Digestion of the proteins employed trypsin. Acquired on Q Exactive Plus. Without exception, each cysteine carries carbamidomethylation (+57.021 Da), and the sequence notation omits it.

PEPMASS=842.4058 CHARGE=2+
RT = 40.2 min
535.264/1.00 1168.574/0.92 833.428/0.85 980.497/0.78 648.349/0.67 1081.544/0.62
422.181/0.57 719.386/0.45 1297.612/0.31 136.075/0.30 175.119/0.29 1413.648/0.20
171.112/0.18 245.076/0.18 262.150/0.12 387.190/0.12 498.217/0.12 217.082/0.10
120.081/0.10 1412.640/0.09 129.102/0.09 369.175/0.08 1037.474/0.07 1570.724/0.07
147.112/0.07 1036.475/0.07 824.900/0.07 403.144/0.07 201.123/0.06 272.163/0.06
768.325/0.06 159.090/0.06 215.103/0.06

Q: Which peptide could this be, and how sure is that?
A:
  LGTDESTFNAILCSR (very strong)

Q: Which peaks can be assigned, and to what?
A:
- 175.12: y_1
- 262.15: y_2
- 422.18: y_3
- 535.26: y_4
- 648.35: y_5
- 719.39: y_6
- 833.43: y_7
- 980.50: y_8
- 1081.54: y_9
- 1168.57: y_10
- 1297.61: y_11
- 1412.64: y_12
- 1570.72: y_14
- 171.11: b_2
- 272.16: b_3
- 387.19: b_4
- 369.18: b_4-H2O
- 498.22: b_5-H2O
- 217.08: TD internal
- 245.08: DE internal
- 403.14: GTDE internal
- 120.08: immonium F

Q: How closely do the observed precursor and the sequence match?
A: Computed m/z 842.4040, giving +2.2 ppm error.

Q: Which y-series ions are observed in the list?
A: y1, y2, y3, y4, y5, y6, y7, y8, y9, y10, y11, y12 and y14.

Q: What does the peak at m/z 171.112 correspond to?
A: What appears at m/z 171.112 is b_2, namely the first 2 residues (LG), charge 1+.

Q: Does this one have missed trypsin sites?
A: No site was missed.